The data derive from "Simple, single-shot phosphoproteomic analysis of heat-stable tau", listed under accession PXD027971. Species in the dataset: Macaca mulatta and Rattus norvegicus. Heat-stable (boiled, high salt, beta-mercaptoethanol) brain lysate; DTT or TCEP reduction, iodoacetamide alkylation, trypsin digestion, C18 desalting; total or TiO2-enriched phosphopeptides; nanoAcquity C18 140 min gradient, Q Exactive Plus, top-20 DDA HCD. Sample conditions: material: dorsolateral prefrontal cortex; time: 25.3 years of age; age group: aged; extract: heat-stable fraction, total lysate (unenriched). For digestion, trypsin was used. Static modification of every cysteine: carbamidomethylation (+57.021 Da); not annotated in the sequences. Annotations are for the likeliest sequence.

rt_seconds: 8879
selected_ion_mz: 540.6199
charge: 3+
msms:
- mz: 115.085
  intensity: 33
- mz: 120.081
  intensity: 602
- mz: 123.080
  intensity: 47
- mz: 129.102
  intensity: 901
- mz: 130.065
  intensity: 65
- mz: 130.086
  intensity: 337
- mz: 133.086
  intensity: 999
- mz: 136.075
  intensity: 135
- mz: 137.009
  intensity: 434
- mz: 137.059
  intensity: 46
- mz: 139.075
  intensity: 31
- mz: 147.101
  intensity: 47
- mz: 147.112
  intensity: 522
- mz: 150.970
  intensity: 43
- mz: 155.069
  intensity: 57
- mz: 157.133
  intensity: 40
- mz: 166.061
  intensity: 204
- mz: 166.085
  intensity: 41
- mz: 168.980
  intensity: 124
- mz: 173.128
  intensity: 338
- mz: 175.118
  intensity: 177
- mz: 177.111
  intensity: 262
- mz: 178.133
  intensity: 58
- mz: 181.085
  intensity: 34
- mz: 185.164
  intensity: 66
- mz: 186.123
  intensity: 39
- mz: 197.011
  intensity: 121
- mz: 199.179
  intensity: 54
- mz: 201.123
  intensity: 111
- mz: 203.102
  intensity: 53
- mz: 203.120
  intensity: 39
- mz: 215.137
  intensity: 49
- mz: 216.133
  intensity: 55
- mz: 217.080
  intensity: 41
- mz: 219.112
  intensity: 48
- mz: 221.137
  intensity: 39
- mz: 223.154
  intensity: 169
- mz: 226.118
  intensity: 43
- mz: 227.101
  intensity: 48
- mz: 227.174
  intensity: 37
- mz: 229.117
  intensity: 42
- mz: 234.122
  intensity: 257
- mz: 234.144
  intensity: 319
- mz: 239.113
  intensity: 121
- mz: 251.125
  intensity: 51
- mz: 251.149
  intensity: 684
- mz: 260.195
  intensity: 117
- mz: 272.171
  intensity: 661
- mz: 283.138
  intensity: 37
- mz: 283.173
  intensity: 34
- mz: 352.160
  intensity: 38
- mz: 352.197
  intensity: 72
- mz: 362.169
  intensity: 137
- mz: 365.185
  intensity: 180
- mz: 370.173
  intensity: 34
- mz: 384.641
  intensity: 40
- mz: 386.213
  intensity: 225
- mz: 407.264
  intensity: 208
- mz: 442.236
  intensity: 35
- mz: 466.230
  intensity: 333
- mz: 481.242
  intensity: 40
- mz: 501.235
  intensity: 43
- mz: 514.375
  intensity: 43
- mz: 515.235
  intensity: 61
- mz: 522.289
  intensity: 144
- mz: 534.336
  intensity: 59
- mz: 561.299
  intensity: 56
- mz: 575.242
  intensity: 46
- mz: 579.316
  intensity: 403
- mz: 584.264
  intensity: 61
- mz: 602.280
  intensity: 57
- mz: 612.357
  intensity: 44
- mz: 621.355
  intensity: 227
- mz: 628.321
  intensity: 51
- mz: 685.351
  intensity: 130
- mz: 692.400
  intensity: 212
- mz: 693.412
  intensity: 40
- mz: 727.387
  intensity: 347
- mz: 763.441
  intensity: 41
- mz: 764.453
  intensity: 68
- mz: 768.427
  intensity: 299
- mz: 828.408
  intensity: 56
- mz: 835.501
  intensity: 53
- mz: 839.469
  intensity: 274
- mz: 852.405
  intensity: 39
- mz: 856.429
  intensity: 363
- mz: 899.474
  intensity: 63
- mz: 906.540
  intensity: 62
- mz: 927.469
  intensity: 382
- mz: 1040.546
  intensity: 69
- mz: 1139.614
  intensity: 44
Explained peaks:
- 147.112: y1 +K
- 260.195: y2 +L
- 407.264: y3 +F
- 522.289: y4 +D
- 621.355: y5 +V
- 768.427: y6 +F
- 839.469: y7 +A
- 1139.614: y10 +GDK
- 685.351: y12++ +TE
- 251.149: b2 +LH
- 352.197: b3 +T
- 481.242: b4 +E
- 129.102: y1-H2O
- 130.086: y1-NH3
- 561.299: y10-H2O++
- 223.154: a2
- 362.169: int(FVD)
- 120.081: imm(F)
Candidate: LHTEGDKAFVDFLK
Assignment confidence: near certain
Mods: none | Molecular formula: C75H114N18O22 | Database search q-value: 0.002 | Protein match: Complement component 1 Q subcomponent-binding protein, mitochondrial (C1QBP, H9FZ32) | Protein's organism: Macaca mulatta | Precursor neutral mass: 1618.838 Da | Specificity: one end was not made by the enzyme | Order not shown by the fragments: L1-H2, G5-K7